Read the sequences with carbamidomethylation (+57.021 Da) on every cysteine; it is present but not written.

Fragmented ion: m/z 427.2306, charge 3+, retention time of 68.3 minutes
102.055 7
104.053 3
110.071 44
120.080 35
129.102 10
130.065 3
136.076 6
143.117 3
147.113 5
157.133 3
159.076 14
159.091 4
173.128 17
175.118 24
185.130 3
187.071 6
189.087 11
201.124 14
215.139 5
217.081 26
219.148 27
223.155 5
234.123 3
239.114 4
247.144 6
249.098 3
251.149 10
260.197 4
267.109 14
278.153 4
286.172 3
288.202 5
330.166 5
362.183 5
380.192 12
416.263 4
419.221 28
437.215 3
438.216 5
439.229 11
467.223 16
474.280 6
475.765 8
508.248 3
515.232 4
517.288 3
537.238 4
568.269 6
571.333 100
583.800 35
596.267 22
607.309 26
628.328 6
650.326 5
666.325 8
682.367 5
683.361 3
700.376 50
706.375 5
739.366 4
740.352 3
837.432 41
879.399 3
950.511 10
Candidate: ISEIHEPWIR
How sure: firm
Other candidates: none close
Elemental formula: C59H90N16O16
Monoisotopic mass: 1278.6721 Da
Error: -1.6 ppm
Matched intensity: 66%
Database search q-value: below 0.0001
Observed mass: 1278.670 Da
Fragment annotation:
ion	m/z
y1	175.118
y2	288.202
y3	474.280
y4	571.333
y4 2+	286.172
y5	700.376
y6	837.432
y6 2+	419.221
y7	950.511
y7 2+	475.765
y9 2+	583.800
b2	201.124
b3	330.166
y5-H2O	682.367
a2	173.128
internal SE-CO	189.087
internal SE	217.081
internal IH-CO	223.155
internal HE-CO	239.114
internal HE-H2O	249.098
internal IH	251.149
internal HE	267.109
internal EIH-H2O	362.183
internal EIH	380.192
internal SEIH	467.223
imm(E)	102.055
imm(H)	110.071
imm(W)	159.091

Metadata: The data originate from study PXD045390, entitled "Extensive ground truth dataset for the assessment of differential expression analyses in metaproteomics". Protein cleavage by trypsin. The instrument was Orbitrap Exploris 480, and the fragmentation method was HCD.